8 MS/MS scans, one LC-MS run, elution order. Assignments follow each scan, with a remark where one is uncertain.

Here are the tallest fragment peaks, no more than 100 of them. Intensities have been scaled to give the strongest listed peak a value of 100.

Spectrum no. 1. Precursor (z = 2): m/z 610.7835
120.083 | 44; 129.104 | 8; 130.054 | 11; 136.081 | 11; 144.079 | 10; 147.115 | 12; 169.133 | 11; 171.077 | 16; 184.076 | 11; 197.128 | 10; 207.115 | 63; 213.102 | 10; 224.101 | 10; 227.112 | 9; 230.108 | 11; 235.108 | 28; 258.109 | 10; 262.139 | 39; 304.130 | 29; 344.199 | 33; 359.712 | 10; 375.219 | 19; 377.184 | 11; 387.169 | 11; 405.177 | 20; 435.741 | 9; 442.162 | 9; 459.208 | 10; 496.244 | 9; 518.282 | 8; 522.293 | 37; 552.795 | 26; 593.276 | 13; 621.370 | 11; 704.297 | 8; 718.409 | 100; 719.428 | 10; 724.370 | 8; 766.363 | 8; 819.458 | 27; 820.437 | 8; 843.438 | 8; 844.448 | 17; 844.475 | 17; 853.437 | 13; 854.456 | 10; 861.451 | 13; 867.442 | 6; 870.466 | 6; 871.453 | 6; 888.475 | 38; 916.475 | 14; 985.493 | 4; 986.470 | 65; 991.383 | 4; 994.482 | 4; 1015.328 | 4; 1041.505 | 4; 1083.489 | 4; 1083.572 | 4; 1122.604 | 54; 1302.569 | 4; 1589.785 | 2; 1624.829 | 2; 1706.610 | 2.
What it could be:
1. SFS[+79.9663]TPVFIDK 99%
Molecular formula: C54H82N11O19P
Monoisotopic mass: 1219.5526 Da
Precursor neutral mass: 1219.552 Da
Stretches of unproven order: S1-F2
Ion assignments: 120.083 (Imm-F); 147.115 (y1); 169.133 (internal PV-CO); 197.128 (internal PV); 207.115 (a2); 235.108 (b2); 262.139 (y2); 304.130 (b3-H3PO4); 344.199 (internal PVF); 359.712 (y6^2); 375.219 (y3); 405.177 (b4-H3PO4); 518.282 (y9-H3PO4^2); 522.293 (y4); 621.370 (y5); 718.409 (y6); 819.458 (y7); 861.451 (b8-H3PO4); 888.475 (y8-H3PO4); 986.470 (y8)

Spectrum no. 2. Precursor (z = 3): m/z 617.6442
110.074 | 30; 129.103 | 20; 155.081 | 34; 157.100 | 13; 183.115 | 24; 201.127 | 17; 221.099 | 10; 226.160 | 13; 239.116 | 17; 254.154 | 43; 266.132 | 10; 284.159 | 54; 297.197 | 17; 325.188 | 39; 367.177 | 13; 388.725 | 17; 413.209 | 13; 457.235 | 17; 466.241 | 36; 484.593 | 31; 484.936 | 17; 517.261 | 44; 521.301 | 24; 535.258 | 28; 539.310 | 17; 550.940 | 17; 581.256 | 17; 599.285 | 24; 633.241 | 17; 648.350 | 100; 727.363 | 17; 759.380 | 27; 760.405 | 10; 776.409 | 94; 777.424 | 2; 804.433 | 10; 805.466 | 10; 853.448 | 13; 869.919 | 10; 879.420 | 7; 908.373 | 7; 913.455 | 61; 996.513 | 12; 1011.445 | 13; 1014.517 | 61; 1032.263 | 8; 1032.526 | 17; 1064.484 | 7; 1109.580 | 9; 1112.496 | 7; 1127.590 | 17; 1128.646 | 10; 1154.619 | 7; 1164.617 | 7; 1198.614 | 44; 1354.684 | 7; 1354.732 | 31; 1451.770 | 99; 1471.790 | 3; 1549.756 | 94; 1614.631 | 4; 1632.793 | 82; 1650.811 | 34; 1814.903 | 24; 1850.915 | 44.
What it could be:
1. LSTPGVALTHQLS[+79.9663]FGSR 95%
Molecular formula: C78H128N23O27P
Monoisotopic mass: 1849.9088 Da
Precursor neutral mass: 1849.911 Da
Stretches of unproven order: L1-S2, P4-L8, H10-L12, F14-R17
Ion assignments: 110.074 (Imm-H); 129.103 (internal GV-CO); 155.081 (internal PG); 157.100 (internal GV); 183.115 (b2-H2O); 201.127 (b2); 239.116 (internal TH); 254.154 (internal PGV); 284.159 (b3-H2O); 325.188 (internal PGVA); 367.177 (internal THQ); 457.235 (y8-H3PO4^2); 466.241 (y4); 517.261 (y14^3); 535.258 (y5-H3PO4); 550.940 (y15^3); 633.241 (y5); 648.350 (y6-H3PO4); 776.409 (y7-H3PO4); 913.455 (y8-H3PO4); 1011.445 (y8); 1014.517 (y9-H3PO4); 1112.496 (y9); 1127.590 (y10-H3PO4); 1354.732 (y13-H3PO4); 1451.770 (y14-H3PO4); 1549.756 (y14); 1632.793 (y15-H2O); 1650.811 (y15); 1850.915 (precursor)

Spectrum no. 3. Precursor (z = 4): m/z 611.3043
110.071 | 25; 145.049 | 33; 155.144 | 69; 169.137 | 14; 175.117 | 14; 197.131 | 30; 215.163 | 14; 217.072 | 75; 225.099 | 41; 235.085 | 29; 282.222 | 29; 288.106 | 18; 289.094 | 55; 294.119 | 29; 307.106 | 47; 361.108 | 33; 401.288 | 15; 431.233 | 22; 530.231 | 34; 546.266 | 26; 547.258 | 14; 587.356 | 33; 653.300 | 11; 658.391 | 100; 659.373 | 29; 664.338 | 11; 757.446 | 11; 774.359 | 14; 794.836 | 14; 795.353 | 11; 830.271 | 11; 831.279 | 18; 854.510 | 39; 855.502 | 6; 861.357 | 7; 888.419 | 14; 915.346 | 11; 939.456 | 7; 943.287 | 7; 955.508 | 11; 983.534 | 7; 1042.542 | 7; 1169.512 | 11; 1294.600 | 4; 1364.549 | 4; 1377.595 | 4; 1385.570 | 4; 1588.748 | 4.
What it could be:
1. SHS[+79.9663]IAGDLHGIHAPDPVAADILR 85%
Molecular formula: C103H165N32O35P
Monoisotopic mass: 2441.1853 Da
Precursor neutral mass: 2441.188 Da
Stretches of unproven order: S1-H2, S3-L8, H9-H12, A13-D15, A19-D20
Ion assignments: 110.071 (Imm-H); 175.117 (y1); 225.099 (b2); 294.119 (b3-H3PO4); 401.288 (y3); 530.231 (b15^3); 587.356 (y5); 653.300 (b12^2); 658.391 (y6); 757.446 (y7); 794.836 (b15^2); 854.510 (y8); 861.357 (b8)

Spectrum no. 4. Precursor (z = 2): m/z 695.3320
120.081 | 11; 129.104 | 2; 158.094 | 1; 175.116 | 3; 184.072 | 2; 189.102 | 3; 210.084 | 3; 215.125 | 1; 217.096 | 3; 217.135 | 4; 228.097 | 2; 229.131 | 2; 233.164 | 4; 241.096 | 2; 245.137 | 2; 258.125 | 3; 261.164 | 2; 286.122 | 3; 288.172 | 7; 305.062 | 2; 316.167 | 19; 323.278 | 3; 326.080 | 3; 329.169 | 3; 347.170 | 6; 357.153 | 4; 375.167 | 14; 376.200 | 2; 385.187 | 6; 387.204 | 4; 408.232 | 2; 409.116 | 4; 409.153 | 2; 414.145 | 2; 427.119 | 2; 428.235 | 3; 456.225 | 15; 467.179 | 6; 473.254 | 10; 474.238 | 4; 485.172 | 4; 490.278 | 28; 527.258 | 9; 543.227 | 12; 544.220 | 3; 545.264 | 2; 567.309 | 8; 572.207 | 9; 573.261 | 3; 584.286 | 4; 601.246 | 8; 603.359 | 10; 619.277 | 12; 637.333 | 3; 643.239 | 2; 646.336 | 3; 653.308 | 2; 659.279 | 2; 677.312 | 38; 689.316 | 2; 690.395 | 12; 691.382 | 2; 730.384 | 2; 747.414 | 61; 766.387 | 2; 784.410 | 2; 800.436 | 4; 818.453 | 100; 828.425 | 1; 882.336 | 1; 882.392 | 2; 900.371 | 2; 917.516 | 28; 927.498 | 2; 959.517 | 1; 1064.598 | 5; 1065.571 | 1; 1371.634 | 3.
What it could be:
1. ASS[+79.9663]FVAGSLPFAR 90%
2. AS[+79.9663]SFVAGSLPFAR 10%
Molecular formula: C60H93N16O20P
Monoisotopic mass: 1388.6490 Da
Precursor neutral mass: 1388.649 Da
Stretches of unproven order: A1-S3, P10-A12
Ion assignments (top candidate): 120.081 (Imm-F); 158.094 (y1-NH3); 175.116 (y1); 228.097 (b3-H3PO4); 229.131 (y2-NH3); 316.167 (internal PFA); 326.080 (b3); 375.167 (b4-H3PO4); 376.200 (y3-NH3); 414.145 (internal S[+79.9663]FV); 473.254 (y4-NH3); 474.238 (b5-H3PO4); 490.278 (y4); 545.264 (b6-H3PO4); 567.309 (y11-H3PO4^2); 572.207 (b5); 603.359 (y5); 643.239 (b6); 646.336 (precursor-H3PO4^2); 689.316 (b8-H3PO4); 690.395 (y6); 730.384 (y7-NH3); 747.414 (y7); 800.436 (y8-H2O); 818.453 (y8); 882.392 (b9-H2O); 900.371 (b9); 917.516 (y9); 1064.598 (y10)

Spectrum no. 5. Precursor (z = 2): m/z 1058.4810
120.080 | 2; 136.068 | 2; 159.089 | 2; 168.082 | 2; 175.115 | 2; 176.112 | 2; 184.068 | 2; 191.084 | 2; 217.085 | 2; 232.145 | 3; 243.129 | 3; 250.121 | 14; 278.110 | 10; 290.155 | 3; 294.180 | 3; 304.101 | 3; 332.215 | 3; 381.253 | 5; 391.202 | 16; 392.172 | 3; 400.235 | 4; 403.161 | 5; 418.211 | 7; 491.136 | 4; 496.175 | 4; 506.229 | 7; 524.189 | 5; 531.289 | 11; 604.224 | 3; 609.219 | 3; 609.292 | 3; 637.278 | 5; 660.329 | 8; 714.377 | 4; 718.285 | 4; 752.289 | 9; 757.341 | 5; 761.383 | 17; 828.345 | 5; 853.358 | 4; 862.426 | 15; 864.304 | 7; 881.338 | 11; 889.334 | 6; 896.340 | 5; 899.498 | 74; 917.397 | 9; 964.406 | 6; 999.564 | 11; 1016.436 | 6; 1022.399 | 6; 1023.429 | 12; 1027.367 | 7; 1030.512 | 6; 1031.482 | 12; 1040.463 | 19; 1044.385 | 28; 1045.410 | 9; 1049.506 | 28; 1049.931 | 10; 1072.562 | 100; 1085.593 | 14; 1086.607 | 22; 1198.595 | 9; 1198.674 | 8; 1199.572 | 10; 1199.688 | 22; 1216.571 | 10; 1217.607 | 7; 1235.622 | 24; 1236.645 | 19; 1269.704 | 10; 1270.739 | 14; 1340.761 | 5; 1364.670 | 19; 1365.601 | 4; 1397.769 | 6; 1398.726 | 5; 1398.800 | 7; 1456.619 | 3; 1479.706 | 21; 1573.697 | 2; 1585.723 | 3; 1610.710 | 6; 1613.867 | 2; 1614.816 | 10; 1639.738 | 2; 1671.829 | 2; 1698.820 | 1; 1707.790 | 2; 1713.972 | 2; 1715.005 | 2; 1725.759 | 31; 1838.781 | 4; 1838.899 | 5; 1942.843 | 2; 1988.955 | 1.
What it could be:
1. NYIDMDEYPITTELQDR 99%
Molecular formula: C91H138N22O34S
Monoisotopic mass: 2114.9467 Da
Precursor neutral mass: 2114.947 Da
Stretches of unproven order: N1-Y2, P9-I10, Q15-R17
Ion assignments: 250.121 (a2); 278.110 (b2); 391.202 (b3); 418.211 (y3); 506.229 (b4); 531.289 (y4); 637.278 (b5); 660.329 (y5); 752.289 (b6); 761.383 (y6); 862.426 (y7); 864.304 (b7-NH3); 881.338 (b7); 1027.367 (b8-NH3); 1044.385 (b8); 1072.562 (y9); 1217.607 (y10-H2O); 1235.622 (y10); 1364.670 (y11); 1456.619 (b12); 1479.706 (y12); 1610.710 (y13); 1725.759 (y14)
Likely co-fragmented peptide: GMDVVDTGAALSVPVGEATLGR (2+), giving 899.498 (y9); 917.397 (b10); 1085.593 (y11); 1198.674 (y12); 1397.769 (y15)

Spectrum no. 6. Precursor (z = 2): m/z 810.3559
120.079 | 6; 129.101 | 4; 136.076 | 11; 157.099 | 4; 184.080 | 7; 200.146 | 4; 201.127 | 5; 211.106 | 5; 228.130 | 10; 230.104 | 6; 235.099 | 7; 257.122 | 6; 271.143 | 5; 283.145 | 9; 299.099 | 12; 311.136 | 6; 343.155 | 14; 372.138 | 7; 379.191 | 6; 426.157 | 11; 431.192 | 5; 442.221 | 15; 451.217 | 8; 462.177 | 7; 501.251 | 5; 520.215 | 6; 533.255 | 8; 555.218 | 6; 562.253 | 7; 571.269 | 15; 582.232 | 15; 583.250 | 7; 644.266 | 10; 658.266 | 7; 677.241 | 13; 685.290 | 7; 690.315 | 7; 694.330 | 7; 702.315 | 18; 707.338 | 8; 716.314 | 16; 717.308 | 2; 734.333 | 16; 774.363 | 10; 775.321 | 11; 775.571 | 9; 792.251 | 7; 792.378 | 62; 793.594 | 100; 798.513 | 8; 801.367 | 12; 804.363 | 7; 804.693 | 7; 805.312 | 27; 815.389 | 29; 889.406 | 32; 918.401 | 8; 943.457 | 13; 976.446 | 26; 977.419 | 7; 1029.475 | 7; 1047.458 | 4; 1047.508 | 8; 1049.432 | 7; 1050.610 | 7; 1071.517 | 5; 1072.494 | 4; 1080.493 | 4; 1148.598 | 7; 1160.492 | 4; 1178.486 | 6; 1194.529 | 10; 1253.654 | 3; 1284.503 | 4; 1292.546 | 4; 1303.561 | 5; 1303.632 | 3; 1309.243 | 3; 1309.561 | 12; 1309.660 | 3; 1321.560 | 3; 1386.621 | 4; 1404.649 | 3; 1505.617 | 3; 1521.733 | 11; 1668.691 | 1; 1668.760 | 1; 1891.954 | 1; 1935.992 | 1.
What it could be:
1. NLDVEMIQQSYT[+79.9663]V 90%
2. NLDVEMIQQS[+79.9663]YTV 5%
Molecular formula: C66H107N16O27PS
Monoisotopic mass: 1618.6950 Da
Precursor neutral mass: 1618.697 Da
Stretches of unproven order: N1-L2, S10-Y11, T12-V13
Ion assignments (top candidate): 136.076 (Imm-Y); 201.127 (y2-H3PO4); 211.106 (b2-NH3); 228.130 (b2); 299.099 (y2); 343.155 (b3); 442.221 (b4); 451.217 (y4-H3PO4); 571.269 (b5); 677.241 (y5); 685.290 (b6-NH3); 702.315 (b6); 707.338 (y6-H3PO4); 805.312 (y6); 815.389 (b7); 918.401 (y7); 943.457 (b8); 1049.432 (y8); 1071.517 (b9); 1080.493 (y9-H3PO4); 1160.492 (y9-H2O); 1178.486 (y9); 1404.649 (b12-H3PO4)

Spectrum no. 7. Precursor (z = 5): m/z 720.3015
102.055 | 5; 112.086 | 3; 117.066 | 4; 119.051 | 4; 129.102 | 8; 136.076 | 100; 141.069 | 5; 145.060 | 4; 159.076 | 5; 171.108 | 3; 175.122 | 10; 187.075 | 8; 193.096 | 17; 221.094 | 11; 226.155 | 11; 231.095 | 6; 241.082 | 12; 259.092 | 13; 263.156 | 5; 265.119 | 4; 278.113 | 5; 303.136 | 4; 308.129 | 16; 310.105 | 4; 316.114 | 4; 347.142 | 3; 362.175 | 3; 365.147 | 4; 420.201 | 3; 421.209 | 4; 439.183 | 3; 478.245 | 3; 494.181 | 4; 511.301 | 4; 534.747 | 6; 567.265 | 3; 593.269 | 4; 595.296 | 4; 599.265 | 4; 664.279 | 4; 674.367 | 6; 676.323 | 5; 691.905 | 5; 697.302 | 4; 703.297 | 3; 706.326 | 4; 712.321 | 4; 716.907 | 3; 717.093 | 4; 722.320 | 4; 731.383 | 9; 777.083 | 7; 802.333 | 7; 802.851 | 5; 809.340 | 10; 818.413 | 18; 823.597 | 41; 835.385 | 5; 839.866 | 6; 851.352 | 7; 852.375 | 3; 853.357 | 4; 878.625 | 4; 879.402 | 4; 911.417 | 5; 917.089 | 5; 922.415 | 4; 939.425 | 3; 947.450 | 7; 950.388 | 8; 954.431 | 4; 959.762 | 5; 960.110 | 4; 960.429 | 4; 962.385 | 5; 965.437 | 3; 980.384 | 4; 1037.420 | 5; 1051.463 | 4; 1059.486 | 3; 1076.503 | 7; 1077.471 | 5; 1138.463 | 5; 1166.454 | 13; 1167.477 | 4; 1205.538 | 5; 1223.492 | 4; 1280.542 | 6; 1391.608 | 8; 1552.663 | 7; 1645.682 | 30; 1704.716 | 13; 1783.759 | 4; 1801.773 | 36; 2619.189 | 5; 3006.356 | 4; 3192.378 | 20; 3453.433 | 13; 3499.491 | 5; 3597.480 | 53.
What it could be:
1. SGYGEEEESGYREPKPTYNEEES[+79.9663]EESGHRR 75%
2. SGYGEEEESGYREPKPTYNEEESEES[+79.9663]GHRR 10%
Precursor neutral mass: 3596.471 Da
Ion assignments (top candidate): 102.055 (Imm-E); 112.086 (Imm-R-NH3); 117.066 (a2); 136.076 (Imm-Y); 145.060 (b2); 175.122 (y1); 193.096 (internal GY-CO); 221.094 (internal GY); 226.155 (internal PK); 241.082 (internal EE-H2O); 259.092 (internal EE); 263.156 (y4^2); 265.119 (internal TY); 278.113 (internal YN); 308.129 (b3); 316.114 (internal GEE); 362.175 (internal PTY); 365.147 (b4); 494.181 (b5); 511.301 (internal REPK); 534.747 (y9-H3PO4^2); 595.296 (y5-NH3); 599.265 (b16^3); 716.907 (precursor-NH3^5); 802.333 (y13-H3PO4^2); 939.425 (y8-H3PO4); 950.388 (y15^2); 965.437 (y16-H3PO4^2); 1037.420 (y8); 1166.454 (y9); 1205.538 (y19^2); 1552.663 (y25^2); 1645.682 (y27^2); 1704.716 (y14-H3PO4); 1801.773 (y15-H3PO4); 2619.189 (y22-H3PO4); 3006.356 (y25-H3PO4); 3192.378 (y27-H3PO4); 3453.433 (y28); 3597.480 (precursor)

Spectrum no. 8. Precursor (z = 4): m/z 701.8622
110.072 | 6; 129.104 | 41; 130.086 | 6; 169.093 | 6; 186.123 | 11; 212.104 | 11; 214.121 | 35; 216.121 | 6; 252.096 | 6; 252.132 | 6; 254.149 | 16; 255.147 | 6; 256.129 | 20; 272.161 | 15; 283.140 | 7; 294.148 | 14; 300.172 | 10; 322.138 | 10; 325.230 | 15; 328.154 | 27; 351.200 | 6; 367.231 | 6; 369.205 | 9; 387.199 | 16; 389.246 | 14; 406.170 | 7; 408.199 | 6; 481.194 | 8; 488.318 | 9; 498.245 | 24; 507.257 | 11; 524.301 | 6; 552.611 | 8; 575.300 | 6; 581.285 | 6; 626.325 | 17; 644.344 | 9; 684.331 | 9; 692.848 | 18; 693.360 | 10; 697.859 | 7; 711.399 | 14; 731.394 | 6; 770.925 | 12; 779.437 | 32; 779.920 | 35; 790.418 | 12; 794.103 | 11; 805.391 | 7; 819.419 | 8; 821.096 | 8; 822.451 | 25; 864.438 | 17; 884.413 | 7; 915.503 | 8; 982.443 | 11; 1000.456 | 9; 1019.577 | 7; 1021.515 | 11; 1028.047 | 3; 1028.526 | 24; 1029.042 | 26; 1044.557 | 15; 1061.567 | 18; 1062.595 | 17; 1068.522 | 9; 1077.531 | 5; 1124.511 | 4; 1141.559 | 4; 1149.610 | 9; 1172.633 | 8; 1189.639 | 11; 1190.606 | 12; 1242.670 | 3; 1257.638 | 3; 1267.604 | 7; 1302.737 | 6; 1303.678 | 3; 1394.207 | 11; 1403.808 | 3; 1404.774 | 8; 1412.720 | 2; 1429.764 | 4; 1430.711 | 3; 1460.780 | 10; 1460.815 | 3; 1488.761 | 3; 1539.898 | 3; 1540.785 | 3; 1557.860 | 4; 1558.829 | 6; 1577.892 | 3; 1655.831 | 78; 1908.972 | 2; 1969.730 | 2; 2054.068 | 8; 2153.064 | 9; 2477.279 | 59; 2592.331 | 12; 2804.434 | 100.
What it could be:
1. GGVNPVKPGTNQPGTLQGGGT[+79.9663]RYVGGKK 80%
2. GGVNPVKPGTNQPGT[+79.9663]LQGGGTRYVGGKK 10%
Precursor neutral mass: 2803.420 Da
Ion assignments (top candidate): 129.104 (y1-H2O); 130.086 (y1-NH3); 186.123 (a3); 214.121 (b3); 254.149 (internal GTL-H2O); 256.129 (internal PGT); 272.161 (internal GTL); 283.140 (internal QPG); 387.199 (y11^3); 389.246 (y4); 488.318 (y5); 507.257 (b6-NH3); 552.611 (y16^3); 575.300 (b12^2); 779.437 (y16-H3PO4^2); 819.419 (y16-H2O^2); 864.438 (y25^3); 1028.047 (y21-H3PO4^2); 1028.526 (b22-H3PO4^2); 1061.567 (y11-H3PO4); 1068.522 (b22-H2O^2); 1077.531 (b22^2); 1141.559 (y11-H2O); 1149.610 (b12); 1189.639 (y12-H3PO4); 1190.606 (y23^2); 1302.737 (y13-H3PO4); 1303.678 (b14); 1460.780 (y15-H3PO4); 1540.785 (y15-H2O); 1557.860 (y16-H3PO4); 1655.831 (y16); 2153.064 (y21); 2477.279 (y24); 2804.434 (precursor)

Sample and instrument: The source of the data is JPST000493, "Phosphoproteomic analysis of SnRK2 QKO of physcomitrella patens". The study looks for phosphoproteins that act downstream of SnRK2 protein kinases in abscisic acid (ABA) signalling in the moss Physcomitrella patens. Phosphoproteomes of a SnRK2 quadruple knockout mutant were measured by label-free LC-MS/MS, presumably alongside wild type. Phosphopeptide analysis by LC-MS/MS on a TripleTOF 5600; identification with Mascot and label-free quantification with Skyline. Experimental condition: organism: Physcomitrella patens. Cleaved with trypsin. Analysis was carried out on TripleTOF 5600.